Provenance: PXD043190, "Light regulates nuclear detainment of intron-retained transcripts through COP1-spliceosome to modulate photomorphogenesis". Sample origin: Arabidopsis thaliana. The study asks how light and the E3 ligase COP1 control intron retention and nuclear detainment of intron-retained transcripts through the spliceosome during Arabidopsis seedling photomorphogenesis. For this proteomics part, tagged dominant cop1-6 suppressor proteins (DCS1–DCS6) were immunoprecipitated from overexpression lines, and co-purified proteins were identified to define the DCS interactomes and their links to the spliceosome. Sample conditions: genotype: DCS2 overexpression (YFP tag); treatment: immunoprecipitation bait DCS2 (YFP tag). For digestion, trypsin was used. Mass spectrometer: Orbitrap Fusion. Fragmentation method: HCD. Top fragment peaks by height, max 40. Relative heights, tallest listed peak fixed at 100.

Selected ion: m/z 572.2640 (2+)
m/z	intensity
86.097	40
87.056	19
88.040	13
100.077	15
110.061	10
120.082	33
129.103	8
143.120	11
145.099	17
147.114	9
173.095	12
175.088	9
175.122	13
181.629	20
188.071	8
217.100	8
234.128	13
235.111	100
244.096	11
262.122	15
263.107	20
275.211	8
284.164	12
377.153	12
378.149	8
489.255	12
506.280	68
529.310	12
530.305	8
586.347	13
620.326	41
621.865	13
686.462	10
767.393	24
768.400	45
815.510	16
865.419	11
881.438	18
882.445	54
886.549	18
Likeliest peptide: DFNFNPSFR (99%)
PTMs: none
Chemical formula: C53H70N14O15
Calculated monoisotopic mass: 1142.5145 Da
Share of listed intensity explained: 50%
Bonds covered: 5 of 8
Order not shown by the fragments: D1-F2, P6-F8
Matched peaks: 87.06 = Imm-N, 88.04 = a1, 120.08 = Imm-F, 175.12 = y1, 234.13 = int(FN-CO), 235.11 = a2, 262.12 = int(FN), 263.11 = b2, 377.15 = b3, 489.26 = y4-NH3, 506.28 = y4, 620.33 = y5, 767.39 = y6, 881.44 = y7